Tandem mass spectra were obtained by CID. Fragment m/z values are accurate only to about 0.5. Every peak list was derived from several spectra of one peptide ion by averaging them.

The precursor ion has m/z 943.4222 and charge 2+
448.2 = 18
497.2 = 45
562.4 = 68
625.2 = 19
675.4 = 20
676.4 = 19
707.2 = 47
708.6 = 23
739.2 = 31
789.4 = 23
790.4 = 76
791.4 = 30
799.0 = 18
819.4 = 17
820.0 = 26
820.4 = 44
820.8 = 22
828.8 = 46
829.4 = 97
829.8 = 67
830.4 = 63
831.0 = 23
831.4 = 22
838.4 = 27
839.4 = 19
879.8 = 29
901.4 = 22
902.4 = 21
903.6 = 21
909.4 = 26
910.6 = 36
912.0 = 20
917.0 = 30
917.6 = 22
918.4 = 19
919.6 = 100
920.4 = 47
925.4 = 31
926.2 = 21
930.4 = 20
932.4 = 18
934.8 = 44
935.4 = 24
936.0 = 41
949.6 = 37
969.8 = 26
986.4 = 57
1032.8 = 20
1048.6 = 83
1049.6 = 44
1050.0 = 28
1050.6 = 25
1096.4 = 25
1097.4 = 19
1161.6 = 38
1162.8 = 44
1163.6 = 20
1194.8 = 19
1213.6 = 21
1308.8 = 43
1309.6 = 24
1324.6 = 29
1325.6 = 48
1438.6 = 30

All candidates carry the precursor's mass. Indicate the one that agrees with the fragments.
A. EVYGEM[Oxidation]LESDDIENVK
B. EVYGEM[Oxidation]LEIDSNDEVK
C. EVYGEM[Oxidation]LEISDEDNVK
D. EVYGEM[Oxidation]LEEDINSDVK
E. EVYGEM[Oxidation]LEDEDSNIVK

Answer D: EVYGEM[Oxidation]LEEDINSDVK.

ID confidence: secure, 99%
Matched peaks: 448.2 is y4, 562.4 is y5, 675.4 is y6, 790.4 is y7, 791.4 is y7+i, 820.4 is b7-18, 829.4 is y14(2+), 838.4 is b7, 839.4 is b7+i, 919.6 is y8, 920.4 is y8+i, 934.8 is parent-18(2+), 1048.6 is y9, 1049.6 is y9+i, 1096.4 is b9, 1097.4 is b9+i, 1161.6 is y10, 1308.8 is y11, 1324.6 is b11, 1438.6 is b12